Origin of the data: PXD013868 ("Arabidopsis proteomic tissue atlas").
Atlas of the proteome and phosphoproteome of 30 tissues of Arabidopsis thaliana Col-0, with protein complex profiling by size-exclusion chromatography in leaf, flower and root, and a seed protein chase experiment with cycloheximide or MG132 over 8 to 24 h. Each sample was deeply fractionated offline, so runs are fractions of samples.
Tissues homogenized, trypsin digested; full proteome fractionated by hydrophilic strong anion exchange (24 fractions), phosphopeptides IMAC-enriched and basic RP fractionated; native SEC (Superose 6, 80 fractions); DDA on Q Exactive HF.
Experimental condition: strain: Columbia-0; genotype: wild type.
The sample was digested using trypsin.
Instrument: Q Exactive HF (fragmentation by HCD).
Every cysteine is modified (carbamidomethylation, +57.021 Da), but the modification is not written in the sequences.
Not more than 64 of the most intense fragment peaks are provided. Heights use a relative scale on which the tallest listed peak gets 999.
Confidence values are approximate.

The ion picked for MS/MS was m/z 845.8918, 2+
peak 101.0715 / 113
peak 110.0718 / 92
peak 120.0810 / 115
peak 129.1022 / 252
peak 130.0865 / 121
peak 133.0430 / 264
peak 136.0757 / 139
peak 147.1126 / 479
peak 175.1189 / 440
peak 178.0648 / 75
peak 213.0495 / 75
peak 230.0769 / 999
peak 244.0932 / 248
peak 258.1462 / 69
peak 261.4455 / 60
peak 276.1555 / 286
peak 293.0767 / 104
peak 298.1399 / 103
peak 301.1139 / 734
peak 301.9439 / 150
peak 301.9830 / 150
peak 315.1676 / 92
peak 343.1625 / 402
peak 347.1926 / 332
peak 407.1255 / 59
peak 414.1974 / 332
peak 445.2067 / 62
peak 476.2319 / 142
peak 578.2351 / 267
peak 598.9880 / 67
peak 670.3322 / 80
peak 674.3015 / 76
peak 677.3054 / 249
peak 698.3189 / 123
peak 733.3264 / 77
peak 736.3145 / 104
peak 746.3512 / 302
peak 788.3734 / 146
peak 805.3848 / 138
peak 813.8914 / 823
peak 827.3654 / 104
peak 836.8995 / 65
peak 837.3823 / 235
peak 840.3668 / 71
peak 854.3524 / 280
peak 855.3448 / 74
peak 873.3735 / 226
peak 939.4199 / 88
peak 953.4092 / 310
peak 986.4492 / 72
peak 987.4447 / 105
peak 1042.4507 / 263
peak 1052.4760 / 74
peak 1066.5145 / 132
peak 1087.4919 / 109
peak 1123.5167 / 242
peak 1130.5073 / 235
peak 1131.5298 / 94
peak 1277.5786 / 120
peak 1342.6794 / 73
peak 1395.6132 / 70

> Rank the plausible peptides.
DGQLFHEM(+15.99)IQEAEK
Confidence: 99%
Runners-up: none

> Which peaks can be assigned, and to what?
147.1126 (y1) | 276.1555 (y2) | 347.1926 (y3) | 476.2319 (y4) | 1130.5073 (y9) | 1277.5786 (y10) | 788.3734 (y13^2) | 301.1139 (b3) | 414.1974 (b4) | 698.3189 (b6) | 827.3654 (b7) | 1087.4919 (b9) | 129.1022 (y1-H2O) | 130.0865 (y1-NH3) | 258.1462 (y2-H2O) | 1066.5145 (y9-CH4SO) | 670.3322 (a6) | 813.8914 (precursor-CH4SO^2) | 837.3823 (precursor-NH3^2) | 101.0715 (imm(Q)) | 110.0718 (imm(H)) | 120.0810 (imm(F))

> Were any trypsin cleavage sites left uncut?
It has none.

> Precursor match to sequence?
Calculated m/z 845.8907 implies an error of +1.3 ppm.

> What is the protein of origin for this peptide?
Oil body-associated protein 1B (OBAP1B, Q8GWR2), residues 174 to 187; it is shared, with other genes numbering 1.